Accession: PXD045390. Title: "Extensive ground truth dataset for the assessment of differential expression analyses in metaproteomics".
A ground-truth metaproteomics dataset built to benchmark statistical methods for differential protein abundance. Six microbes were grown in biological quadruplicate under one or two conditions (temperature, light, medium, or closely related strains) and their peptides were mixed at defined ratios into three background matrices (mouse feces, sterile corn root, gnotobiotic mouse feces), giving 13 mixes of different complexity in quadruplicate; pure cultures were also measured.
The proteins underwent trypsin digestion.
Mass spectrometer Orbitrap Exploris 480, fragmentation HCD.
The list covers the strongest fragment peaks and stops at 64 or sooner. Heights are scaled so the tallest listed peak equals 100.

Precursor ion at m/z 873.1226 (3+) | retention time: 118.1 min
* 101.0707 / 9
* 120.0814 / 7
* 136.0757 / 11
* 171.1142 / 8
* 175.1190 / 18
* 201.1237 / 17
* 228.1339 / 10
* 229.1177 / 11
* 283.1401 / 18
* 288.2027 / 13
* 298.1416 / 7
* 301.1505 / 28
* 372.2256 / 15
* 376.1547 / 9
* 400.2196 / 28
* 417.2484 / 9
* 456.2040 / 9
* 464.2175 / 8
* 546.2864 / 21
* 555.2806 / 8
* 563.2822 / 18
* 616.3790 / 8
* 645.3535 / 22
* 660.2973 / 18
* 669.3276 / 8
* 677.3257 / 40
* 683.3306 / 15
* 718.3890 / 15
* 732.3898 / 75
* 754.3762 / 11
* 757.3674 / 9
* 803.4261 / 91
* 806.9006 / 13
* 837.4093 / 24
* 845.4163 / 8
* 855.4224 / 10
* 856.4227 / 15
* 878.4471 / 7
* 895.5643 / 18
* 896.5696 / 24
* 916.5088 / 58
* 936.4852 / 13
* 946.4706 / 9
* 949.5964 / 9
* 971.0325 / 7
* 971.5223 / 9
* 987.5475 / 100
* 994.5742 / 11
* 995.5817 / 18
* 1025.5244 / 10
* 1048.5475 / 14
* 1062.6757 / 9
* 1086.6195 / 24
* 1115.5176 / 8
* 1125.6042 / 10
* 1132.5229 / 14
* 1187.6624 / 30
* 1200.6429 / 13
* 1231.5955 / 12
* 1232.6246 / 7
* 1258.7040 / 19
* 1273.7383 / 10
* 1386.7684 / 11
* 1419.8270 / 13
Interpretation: VSNVYNPATGEVQATVALASVEELR
How sure: confident, 99%
Molecular formula: C113H185N31O40; Calculated monoisotopic mass: 2616.3395 Da; Mass error: +2.5 ppm; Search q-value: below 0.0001; Precursor neutral mass: 2616.346 Da; Order not fixed by the main ion series: V1-N3, P7-A8, G10-E11
Ions assigned:
987.5475 → y9
803.4261 → y7
732.3898 → y6
916.5088 → y8
677.3257 → b6
1187.6624 → y11
301.1505 → b3
400.2196 → b4
1086.6195 → y10
645.3535 → y5
546.2864 → y4
1258.7040 → y12
175.1190 → y1
563.2822 → b5
283.1401 → b3-H2O
660.2973 → b6-NH3
201.1237 → int. TV
372.2256 → a4
1132.5229 → b11
288.2027 → y2
1231.5955 → b12
136.0757 → immonium Y
229.1177 → int. EV
1386.7684 → y13
228.1339 → int. VQ
946.4706 → b9
101.0707 → immonium Q
417.2484 → y3
845.4163 → b8
464.2175 → int. SNVY
555.2806 → int. PATGEV
171.1142 → int. VA